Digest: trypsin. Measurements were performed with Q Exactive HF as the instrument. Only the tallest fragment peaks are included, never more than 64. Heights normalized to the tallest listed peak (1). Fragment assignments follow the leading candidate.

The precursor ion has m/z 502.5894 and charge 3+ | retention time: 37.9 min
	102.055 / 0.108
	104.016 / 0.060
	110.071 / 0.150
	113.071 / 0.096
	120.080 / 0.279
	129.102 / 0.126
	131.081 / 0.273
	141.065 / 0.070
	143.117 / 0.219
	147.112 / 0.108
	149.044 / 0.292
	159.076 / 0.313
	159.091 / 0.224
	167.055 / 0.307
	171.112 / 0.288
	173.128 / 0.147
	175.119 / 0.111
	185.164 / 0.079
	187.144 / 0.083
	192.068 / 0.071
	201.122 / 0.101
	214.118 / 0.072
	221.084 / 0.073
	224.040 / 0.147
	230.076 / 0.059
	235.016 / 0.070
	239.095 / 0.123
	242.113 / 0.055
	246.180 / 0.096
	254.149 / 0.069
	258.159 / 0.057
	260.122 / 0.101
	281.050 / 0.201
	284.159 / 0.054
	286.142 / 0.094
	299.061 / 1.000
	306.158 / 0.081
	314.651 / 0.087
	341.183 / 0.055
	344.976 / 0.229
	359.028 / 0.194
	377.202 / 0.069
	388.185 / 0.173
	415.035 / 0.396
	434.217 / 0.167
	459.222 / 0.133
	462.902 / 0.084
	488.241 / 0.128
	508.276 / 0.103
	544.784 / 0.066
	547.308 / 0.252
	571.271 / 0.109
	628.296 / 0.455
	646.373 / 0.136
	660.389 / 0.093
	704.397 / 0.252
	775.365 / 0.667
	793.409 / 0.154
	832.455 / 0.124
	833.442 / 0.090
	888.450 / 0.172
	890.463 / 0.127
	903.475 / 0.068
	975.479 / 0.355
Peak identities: 175.119 = y1, 306.158 = y2, 434.217 = y3, 571.271 = y4, 286.142 = y4++, 628.296 = y5, 314.651 = y5++, 775.365 = y6, 388.185 = y6++, 888.450 = y7, 975.479 = y8, 488.241 = y8++, 544.784 = y9++, 159.076 = b2, 260.122 = b3, 141.065 = b2-H2O, 242.113 = b3-H2O, 131.081 = a2, 110.071 = imm. H, 120.080 = imm. F
Interpretation: TGTGTLSIFGHQMR
Match confidence: 0.99
Modifications: none | Calculated mass: 1504.7456 Da | Intensity explained: 36% | Backbone bonds with an ion: 11 of 13 | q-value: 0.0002 | Measured neutral mass: 1504.746 Da | Order not shown by the fragments: T1-G2, G4-T5
Likely co-fragmented peptide: LGEPVFDVK [z=2] - 147.112 = y1, 171.112 = b2, 246.180 = y2, 508.276 = y4, 704.397 = y6, 833.442 = y7, 890.463 = y8